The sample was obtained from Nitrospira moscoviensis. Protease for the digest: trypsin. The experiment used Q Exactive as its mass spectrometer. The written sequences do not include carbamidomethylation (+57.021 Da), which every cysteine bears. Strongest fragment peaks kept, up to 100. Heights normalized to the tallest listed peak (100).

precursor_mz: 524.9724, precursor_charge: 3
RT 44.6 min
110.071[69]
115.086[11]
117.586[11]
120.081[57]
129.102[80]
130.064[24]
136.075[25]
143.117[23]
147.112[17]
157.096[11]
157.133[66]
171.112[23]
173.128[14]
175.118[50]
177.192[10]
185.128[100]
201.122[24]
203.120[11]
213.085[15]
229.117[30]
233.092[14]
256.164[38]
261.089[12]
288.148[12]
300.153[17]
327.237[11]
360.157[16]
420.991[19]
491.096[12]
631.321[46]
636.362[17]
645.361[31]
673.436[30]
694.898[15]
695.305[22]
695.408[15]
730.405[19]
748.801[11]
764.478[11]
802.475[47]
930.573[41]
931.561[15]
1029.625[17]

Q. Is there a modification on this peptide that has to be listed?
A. Negative.

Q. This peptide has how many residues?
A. Residues: 14.

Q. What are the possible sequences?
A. IAVEMVKEGLISKR
Conf.: firm

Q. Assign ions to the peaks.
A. b2+ = 185.128, a2+ = 157.133, y1+ = 175.118, y7+ = 802.475, y8+ = 930.573, y11++ = 645.361, y6+ = 673.436, y13++ = 730.405, int(AVE) = 300.153, y11-H2O++ = 636.362, y9+ = 1029.625, int(VEM) = 360.157, y12++ = 694.898

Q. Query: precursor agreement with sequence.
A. m/z (calc) = 524.9762; error = -7.3 ppm.

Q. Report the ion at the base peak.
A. m/z: 185.128 | Ion: b2+ | Description: the first 2 residues (IA), charge 1+

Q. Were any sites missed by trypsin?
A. Yes, 2; the enzyme did not cut after K7 and K13.

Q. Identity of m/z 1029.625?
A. m/z 1029.625: y9+, the last 9 residues (VKEGLISKR), charge 1+.